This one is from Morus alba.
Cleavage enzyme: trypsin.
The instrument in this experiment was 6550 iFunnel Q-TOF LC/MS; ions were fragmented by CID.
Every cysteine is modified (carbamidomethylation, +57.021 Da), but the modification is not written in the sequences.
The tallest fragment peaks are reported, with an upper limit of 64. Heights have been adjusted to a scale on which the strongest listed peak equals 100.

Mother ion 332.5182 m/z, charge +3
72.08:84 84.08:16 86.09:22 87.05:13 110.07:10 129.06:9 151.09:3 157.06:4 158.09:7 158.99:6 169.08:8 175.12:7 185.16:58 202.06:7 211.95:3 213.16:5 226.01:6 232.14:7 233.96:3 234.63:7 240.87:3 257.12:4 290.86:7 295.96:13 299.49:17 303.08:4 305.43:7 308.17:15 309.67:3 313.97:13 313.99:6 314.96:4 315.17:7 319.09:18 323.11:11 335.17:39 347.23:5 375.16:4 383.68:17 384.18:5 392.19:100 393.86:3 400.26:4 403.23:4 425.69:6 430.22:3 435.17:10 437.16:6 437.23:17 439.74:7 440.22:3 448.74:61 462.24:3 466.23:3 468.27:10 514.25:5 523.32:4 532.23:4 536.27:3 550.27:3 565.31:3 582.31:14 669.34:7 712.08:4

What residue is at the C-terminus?
R (arginine).

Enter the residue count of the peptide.
A total of 10 residues.

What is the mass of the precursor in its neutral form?
(m/z − 1.00728) × 3 = 994.533 Da.

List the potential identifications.
VLNSGGHVGR - confident, 99%

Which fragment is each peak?
immonium V (72.08), immonium L/I (86.09), immonium N (87.05), immonium H (110.07), y1 (175.12), a2 (185.16), b2 (213.16), y2 (232.14), y9³⁺ (299.49), y7²⁺ (335.17), y8-NH3²⁺ (383.68), y8²⁺ (392.19), y9-NH3²⁺ (440.22), y9²⁺ (448.74), y4 (468.27), y6 (582.31), y7 (669.34)